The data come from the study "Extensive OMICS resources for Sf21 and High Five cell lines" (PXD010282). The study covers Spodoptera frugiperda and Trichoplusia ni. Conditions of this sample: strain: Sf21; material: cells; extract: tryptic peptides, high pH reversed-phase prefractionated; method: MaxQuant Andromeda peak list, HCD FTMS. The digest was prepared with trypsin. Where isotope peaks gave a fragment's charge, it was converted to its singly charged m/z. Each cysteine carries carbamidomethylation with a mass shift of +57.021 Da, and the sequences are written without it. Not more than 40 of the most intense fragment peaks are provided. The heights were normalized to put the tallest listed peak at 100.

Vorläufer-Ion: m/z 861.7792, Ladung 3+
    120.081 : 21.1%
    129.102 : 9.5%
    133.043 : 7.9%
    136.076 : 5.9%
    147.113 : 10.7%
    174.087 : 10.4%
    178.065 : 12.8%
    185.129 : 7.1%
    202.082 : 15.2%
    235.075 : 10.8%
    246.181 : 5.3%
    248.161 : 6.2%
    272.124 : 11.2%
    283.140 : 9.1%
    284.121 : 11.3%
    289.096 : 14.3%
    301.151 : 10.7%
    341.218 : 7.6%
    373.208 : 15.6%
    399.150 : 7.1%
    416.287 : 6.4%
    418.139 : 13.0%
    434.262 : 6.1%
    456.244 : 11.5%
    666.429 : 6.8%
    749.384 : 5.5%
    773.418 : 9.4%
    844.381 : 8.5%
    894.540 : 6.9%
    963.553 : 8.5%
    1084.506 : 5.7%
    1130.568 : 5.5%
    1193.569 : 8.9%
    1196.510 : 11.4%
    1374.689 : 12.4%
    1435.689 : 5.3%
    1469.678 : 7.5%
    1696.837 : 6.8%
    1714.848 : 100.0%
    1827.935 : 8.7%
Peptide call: NSVDGVIAIPGEDASKEDQIEGLVK (prob. 90%)
Monoisotopic mass: 2582.3075 Da
Explained intensity: 51%
Bond coverage: 7 of 24
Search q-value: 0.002
Cleavage: one end was not made by the enzyme
Residues the ladder does not order: N1-S2, D4-A8, P10-E21, G22-L23
Fragment ions: 147.113 y1; 246.181 y2; 416.287 y4; 1714.848 y16; 1827.935 y17; 202.082 b2; 301.151 b3; 129.102 y1-H2O; 1696.837 y16-H2O; 283.140 b3-H2O; 284.121 b3-NH3; 399.150 b4-NH3; 174.087 a2; 185.129 int(IA); 272.124 int(VDG); 341.218 int(GVIA)